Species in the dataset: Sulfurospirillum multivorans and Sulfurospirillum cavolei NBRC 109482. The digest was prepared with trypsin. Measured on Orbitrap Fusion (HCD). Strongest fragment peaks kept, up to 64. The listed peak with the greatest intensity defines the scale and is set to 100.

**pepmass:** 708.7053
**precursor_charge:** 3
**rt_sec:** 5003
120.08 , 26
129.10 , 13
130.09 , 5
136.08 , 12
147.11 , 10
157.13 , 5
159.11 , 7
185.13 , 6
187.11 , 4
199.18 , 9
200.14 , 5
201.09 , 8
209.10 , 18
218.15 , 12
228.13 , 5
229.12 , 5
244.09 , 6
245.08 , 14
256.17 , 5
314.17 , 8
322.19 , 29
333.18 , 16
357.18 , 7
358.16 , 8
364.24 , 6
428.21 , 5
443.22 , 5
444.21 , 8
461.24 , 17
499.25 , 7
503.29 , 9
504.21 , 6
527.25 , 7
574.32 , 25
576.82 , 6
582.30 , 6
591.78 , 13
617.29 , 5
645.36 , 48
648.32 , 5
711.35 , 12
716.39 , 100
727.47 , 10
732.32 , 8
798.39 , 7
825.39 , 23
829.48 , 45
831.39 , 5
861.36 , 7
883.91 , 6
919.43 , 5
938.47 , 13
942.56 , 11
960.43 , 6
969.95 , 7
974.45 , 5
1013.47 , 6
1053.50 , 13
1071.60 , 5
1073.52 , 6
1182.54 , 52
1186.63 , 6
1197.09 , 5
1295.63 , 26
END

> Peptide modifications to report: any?
No, there is none to report.

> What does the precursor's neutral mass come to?
From (m/z − 1.00728) × 3 we get 2123.094 Da.

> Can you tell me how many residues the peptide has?
Number of residues: 19.

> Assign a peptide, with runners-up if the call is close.
AHIPYENLDELIAALQDAK
Chance of being right: 0.99
Also possible: none

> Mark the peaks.
y1-H2O (129.10), y1-NH3 (130.09), imm Y (136.08), y1 (147.11), int(IA-CO) (157.13), int(IA) (185.13), y2-H2O (200.14), b2 (209.10), y2 (218.15), int(NL) (228.13), int(LD) (229.12), int(EN) (244.09), int(DE) (245.08), int(IAA) (256.17), b3 (322.19), y3 (333.18), int(ENL) (357.18), int(LDE) (358.16), int(ALQD) (428.21), y4-H2O (443.22), y4-NH3 (444.21), y4 (461.24), int(PYEN) (504.21), b9^2 (527.25), y5 (574.32), b5 (582.30), b10^2 (591.78), int(PYENL) (617.29), y6 (645.36), b11^2 (648.32), b6 (711.35), y7 (716.39), int(PYENLD) (732.32), b7 (825.39), y8 (829.48), b8 (938.47), y9 (942.56), b9 (1053.50), y10 (1071.60), b10 (1182.54), y11 (1186.63), b11 (1295.63)

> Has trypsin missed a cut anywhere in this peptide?
No site was missed.

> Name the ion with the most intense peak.
m/z 716.39: y7, the last 7 residues (AALQDAK), charge 1+.